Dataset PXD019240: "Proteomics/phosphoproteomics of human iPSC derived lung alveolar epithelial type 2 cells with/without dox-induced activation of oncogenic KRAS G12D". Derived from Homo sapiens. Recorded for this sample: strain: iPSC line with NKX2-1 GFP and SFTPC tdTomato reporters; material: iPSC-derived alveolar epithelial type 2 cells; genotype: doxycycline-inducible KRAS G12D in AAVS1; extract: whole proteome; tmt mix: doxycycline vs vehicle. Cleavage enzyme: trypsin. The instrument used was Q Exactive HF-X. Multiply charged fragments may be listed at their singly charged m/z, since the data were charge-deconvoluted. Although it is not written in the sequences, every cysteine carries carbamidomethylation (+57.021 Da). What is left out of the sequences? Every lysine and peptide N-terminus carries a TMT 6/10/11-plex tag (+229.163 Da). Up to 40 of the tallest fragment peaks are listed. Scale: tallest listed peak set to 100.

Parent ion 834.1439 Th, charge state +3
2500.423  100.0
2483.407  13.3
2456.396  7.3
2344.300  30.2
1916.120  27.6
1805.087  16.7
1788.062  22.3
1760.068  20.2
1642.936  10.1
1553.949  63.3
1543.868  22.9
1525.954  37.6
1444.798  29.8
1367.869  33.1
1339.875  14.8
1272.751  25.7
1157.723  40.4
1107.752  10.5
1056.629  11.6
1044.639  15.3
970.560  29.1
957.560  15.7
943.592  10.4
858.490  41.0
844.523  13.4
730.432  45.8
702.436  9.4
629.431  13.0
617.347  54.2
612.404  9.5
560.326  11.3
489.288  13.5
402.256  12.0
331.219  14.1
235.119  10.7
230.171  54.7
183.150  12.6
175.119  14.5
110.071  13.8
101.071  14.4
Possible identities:
1. TASAGIQVVGDDLTVTNPKR, probability 99%
Mods: only the fixed ones | Elemental formula: C102[13C]8H188N28[15N]2O35 | Calculated mass: 2499.4062 Da | Explained intensity: 62% | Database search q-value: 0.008 | Protein's organism: Homo sapiens | Precursor neutral mass: 2499.410 Da | Specificity: one end was not made by the enzyme
Fragment annotation: 2500.423 p, 230.171 cleaved tag, 617.347 b5, 730.432 b6, 858.490 b7, 1157.723 y8, 1444.798 y11, 1272.751 y9, 1543.868 y12, 957.560 b8, 1044.639 y7, 175.119 y1, 101.071 immonium Q, 331.219 b1, 489.288 b3, 844.523 y5, 629.431 y3, 402.256 b2, 1056.629 b9, 560.326 b4, 943.592 y6, 1642.936 y13, 612.404 y3-NH3, 702.436 a6